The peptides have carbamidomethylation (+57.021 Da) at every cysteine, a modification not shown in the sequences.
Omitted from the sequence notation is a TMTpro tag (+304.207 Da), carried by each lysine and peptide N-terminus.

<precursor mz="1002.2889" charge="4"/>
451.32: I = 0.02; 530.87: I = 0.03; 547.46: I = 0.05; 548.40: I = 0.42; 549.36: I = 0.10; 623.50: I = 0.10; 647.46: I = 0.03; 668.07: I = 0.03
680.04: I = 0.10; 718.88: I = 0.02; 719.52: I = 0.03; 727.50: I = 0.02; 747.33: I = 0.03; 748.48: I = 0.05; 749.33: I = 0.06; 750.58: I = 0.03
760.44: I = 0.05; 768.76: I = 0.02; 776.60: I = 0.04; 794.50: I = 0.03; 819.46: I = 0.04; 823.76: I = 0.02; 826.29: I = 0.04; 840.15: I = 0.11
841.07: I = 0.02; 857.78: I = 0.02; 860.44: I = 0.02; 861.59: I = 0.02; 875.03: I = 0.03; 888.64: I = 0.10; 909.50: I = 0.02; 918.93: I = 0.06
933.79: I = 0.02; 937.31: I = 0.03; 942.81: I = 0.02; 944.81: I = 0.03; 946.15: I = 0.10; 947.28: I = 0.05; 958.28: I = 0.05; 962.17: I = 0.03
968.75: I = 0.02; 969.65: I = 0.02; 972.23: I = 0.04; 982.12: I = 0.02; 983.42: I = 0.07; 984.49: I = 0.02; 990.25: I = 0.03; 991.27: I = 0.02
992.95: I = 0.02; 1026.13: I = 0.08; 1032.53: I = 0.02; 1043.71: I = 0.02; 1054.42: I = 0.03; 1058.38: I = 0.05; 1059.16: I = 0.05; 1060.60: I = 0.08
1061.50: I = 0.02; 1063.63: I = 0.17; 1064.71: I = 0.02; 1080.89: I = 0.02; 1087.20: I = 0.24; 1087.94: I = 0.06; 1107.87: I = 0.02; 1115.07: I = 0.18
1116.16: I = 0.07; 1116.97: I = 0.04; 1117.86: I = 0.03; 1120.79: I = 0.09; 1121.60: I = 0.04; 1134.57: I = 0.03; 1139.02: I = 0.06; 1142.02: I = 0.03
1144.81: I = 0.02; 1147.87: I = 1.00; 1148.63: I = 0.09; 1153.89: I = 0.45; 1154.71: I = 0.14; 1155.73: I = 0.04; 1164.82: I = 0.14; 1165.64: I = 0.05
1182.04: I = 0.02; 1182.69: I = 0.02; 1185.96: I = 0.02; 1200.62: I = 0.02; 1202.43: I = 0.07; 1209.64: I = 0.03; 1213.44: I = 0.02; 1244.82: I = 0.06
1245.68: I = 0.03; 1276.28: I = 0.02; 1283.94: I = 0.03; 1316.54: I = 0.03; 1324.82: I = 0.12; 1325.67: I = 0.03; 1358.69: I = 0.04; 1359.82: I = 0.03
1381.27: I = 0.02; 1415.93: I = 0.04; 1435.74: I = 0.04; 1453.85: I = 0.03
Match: TFGHLSLGQICCPDDPQPAKDQLATVPK
P(correct): 0.99
Other contenders: none
PTMs: only the fixed ones; Elemental formula: C158[13C]21H288N40[15N]6O52S2; Share of listed intensity explained: 57%; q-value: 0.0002; Source protein: Microtubule-actin cross-linking factor 1, isoforms 6/7 (MACF1, O94854); Location: 385-412; Organism: Homo sapiens; Neutral mass: 4005.126 Da; Stretches of unproven order: T1-H4, L5-Q9, C12-D14, D15-L23
Assignments: 451.32 y1; 548.40 y2; 549.36 y2 13C; 623.50 b9++; 647.46 y3; 680.04 b10++; 747.33 b4; 748.48 y4; 819.46 y5; 840.15 b12++ or y10++; 888.64 b13++ or y11++; 946.15 b14++; 1060.60 y7 or b7; 1063.63 b23+++; 1087.20 b24+++ or y24+++; 1120.79 b25+++; 1147.87 b26-H2O+++; 1153.89 b26+++; 1164.82 y16++ or b18++; 1244.82 y17++; 1324.82 y18++; 1358.69 b10; 1359.82 b10 13C

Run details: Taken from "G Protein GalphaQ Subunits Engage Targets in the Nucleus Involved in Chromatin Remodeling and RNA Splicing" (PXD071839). Species sampled: Homo sapiens. Sample conditions: strain: HEK293A; material: cells; extract: streptavidin pulldown of biotinylated proteins; multiplexed conditions: Galphaq(Q209L)-TurboID, Galphaq(wild type)-TurboID, TurboID-CaaX control. Digestion: trypsin. MS/MS on Orbitrap Fusion, fragmentation by CID. The fragment scans are low resolution (about ±0.5 m/z).